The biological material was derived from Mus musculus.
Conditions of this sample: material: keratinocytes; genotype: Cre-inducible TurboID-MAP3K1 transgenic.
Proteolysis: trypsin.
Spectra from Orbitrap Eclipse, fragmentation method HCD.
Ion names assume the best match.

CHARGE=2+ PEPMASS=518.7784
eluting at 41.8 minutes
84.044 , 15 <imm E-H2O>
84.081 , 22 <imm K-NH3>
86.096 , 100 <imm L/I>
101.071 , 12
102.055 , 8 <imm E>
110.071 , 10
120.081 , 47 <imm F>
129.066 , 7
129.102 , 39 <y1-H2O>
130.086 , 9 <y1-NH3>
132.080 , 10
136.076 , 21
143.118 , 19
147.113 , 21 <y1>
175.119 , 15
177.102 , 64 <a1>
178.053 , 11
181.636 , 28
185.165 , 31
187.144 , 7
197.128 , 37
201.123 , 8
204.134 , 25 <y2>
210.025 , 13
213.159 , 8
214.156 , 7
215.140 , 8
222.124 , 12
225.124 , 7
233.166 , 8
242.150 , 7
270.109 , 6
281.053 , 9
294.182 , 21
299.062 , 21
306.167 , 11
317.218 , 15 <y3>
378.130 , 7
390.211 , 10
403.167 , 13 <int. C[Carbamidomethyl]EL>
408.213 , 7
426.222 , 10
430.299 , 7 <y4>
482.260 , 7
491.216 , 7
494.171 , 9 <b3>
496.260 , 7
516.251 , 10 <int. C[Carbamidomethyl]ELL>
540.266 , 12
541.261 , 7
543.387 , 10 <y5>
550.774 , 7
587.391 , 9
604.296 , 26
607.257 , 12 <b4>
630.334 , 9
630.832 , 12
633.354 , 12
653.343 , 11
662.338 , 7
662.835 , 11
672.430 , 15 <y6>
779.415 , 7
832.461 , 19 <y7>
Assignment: [Carbamidomethyl]-FC[Carbamidomethyl]ELLIGK
ID confidence: 90%
Next best: n/a
Modifications: carbamidomethylation on the N-terminus and carbamidomethylation on C2 | Molecular formula: C47H77N11O13S | Calculated mass: 1035.5423 Da | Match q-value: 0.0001 | Protein: Ankyrin repeat domain-containing protein 17 (Ankrd17, Q99NH0) | Location: 1331-1338 | Protein's organism: Mus musculus | Residues the ladder does not order: none